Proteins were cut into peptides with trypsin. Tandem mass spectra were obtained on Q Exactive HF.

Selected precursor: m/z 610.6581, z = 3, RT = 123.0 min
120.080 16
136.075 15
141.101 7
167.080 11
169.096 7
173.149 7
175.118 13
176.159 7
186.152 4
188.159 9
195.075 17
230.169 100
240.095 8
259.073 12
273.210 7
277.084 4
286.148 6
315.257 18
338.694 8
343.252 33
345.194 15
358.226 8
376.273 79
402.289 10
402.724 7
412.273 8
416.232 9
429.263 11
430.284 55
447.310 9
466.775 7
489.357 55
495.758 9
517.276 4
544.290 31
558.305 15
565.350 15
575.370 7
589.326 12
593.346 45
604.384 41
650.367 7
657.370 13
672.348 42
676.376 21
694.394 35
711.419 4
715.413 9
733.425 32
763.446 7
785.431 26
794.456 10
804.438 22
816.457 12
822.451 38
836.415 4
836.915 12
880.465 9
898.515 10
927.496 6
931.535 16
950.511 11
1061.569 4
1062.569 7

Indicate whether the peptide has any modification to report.
Yes, namely a TMT 6/10/11-plex tag on the N-terminus, oxidation on M7 and a TMT 6/10/11-plex tag on K11.

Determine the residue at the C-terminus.
Lysine, symbol K.

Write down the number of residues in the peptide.
11 amino acid residues.

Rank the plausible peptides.
(+229.16)-LSYTQQM(+15.99)EDLK(+229.16) (0.99)

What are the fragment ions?
ion	m/z
immonium Y	136.075
tag ion	230.169
int M(+15.99)E-H2O	259.073
int M(+15.99)E	277.084
a1	315.257
b1	343.252
y1	376.273
a2	402.289
b2-H2O	412.273
b2	430.284
y2	489.357
y6-H2O^2+	495.758
a3	565.350
prec-CH4SO^3+	589.326
b3	593.346
y3	604.384
b4-H2O	676.376
b4	694.394
y4-H2O	715.413
y4	733.425
a5	794.456
b5-H2O	804.438
y5-CH4SO	816.457
b5	822.451
y5	880.465
b6	950.511